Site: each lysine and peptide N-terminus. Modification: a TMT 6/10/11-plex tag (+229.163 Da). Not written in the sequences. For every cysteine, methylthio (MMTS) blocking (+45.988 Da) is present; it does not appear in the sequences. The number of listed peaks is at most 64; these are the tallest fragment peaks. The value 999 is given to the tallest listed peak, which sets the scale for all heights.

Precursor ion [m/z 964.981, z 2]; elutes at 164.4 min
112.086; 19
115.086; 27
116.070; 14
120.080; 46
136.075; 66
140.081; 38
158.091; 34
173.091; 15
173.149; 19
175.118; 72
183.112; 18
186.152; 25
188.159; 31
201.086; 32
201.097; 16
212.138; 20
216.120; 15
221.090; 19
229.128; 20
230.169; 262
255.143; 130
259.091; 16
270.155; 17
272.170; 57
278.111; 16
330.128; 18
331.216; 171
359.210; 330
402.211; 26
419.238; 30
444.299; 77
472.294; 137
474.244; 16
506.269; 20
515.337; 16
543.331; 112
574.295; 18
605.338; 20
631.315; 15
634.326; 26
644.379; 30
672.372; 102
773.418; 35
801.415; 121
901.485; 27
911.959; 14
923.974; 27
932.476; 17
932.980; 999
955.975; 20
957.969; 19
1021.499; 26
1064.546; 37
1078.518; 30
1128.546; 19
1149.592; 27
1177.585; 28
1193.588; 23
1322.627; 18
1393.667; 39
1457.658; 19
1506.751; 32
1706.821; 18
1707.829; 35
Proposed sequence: EIAEEYGGVM(ox)VSFPR
Certainty: 99%
Chemical formula: C83[13C]4H134N19[15N]O27S
Calculated monoisotopic mass: 1927.9553 Da
Explained intensity: 88%
Bonds covered: 13 of 14
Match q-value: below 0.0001
Precursor neutral mass: 1927.947 Da
Stretches of unproven order: Y6-G7
Peak labels: Imm-R-NH3 at 112.086; Imm-F at 120.080; Imm-Y at 136.075; y1-NH3 at 158.091; internal AE-CO at 173.091; y1 at 175.118; internal AE at 201.086; internal YG at 221.090; intact tag at 230.169; y2-NH3 at 255.143; internal EE at 259.091; y2 at 272.170; internal YGG at 278.111; internal AEE at 330.128; a1 at 331.216; b1 at 359.210; y3-NH3 at 402.211; y3 at 419.238; a2 at 444.299; b2 at 472.294; y9-H2O++ at 474.244; y4 at 506.269; a3 at 515.337; b3 at 543.331; y5 at 605.338; a4 at 644.379; b4 at 672.372; a5 at 773.418; b5 at 801.415; y9-CH4SO at 901.485; p-CH4SO++ at 932.980; p-H2O++ at 955.975; b7 at 1021.499; y10-CH4SO at 1064.546; b8 at 1078.518; y10 at 1128.546; a9 at 1149.592; b9 at 1177.585; y11-CH4SO at 1193.588; y12-CH4SO at 1322.627; y13-CH4SO at 1393.667; y13 at 1457.658; y14-CH4SO at 1506.751

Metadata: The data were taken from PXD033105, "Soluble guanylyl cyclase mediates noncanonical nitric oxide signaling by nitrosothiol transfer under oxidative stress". The study's record names Mus musculus and Rattus norvegicus. For digestion, trypsin was used. What were the spectra measured on? Q Exactive HF.